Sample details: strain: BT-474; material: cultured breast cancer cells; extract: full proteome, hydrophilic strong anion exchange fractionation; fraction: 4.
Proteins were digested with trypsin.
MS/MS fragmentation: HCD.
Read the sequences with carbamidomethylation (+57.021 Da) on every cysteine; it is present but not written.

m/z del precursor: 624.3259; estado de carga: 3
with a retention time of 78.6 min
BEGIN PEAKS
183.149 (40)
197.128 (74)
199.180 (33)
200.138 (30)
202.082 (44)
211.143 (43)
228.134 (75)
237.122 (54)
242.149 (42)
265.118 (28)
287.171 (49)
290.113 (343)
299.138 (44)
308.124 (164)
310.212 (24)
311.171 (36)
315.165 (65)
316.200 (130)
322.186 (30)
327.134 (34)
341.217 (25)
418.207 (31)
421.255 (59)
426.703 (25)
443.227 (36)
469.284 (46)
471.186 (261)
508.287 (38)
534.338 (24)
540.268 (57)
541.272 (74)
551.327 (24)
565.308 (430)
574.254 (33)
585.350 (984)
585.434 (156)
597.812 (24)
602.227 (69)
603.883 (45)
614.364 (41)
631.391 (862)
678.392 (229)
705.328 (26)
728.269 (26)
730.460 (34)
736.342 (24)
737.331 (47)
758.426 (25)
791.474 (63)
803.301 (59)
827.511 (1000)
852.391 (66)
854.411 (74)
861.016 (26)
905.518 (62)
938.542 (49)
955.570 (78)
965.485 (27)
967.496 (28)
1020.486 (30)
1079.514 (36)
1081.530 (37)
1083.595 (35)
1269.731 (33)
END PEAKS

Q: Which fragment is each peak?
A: y2 (322.186); y3 (421.255); y4 (534.338); y5 (631.391); y5^2+ (316.200); y6 (730.460); y7 (827.511); y8 (955.570); y12 (1269.731); b2 (308.124); b3 (471.186); b4 (602.227); b7 (803.301); y5-17 (614.364); y8-17 (938.542); b2-18 (290.113); b6-18 (728.269); PI-28 internal (183.149); PV internal (197.128); SGG internal (202.082); PI internal (211.143); GGL internal (228.134); LQ internal (242.149); YY-28 internal (299.138); VPI internal (310.212); SGGL internal (315.165); YY internal (327.134)

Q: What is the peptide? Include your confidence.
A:
- [Carbamyl]-TYYMSGGLQPVPIVFR [90%]

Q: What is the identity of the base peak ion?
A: m/z 827.511 is due to y7, that is, the last 7 residues (PVPIVFR), charge 1+.

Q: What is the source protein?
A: Pyruvate dehydrogenase E1 component subunit beta, mitochondrial (PDHB, P11177), residues 130 to 145.

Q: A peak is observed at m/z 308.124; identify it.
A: The m/z 308.124 peak is b2, meaning the first 2 residues (TY), charge 1+.